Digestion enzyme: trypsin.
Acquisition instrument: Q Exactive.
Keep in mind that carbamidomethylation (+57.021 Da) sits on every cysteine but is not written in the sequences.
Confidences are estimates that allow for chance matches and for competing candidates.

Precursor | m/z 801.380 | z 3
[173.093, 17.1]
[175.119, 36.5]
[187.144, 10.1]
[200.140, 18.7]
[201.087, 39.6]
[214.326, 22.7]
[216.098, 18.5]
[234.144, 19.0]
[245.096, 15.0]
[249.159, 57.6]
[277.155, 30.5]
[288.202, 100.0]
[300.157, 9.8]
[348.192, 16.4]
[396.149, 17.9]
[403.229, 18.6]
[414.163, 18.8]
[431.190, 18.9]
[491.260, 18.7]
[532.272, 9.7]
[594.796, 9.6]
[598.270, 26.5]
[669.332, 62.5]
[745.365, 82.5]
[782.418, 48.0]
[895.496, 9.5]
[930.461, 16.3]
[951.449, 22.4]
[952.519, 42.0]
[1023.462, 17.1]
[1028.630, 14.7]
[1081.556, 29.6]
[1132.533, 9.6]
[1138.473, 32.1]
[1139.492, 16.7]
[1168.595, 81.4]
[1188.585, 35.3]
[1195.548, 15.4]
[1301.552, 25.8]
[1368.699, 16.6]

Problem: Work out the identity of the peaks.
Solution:
175.119: y1
288.202: y2
403.229: y3
532.272: y4
669.332: y5
782.418: y6
895.496: y7
952.519: y8
1081.556: y9
1168.595: y10
1368.699: y12
431.190: b5
414.163: b5-NH3
216.098: int(TN)
300.157: int(ALD)

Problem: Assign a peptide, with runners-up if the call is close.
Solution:
1. SGTNALDNM[+15.9949]NSISEGIIHEDLR (confidence 99%)

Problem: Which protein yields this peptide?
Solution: Nucleolar protein 56 (DPMN_168281, A0A9D4IVS5), residues 57 to 78.

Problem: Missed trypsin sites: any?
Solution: None.

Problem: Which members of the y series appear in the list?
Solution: y1, y2, y3, y4, y5, y6, y7, y8, y9, y10 and y12.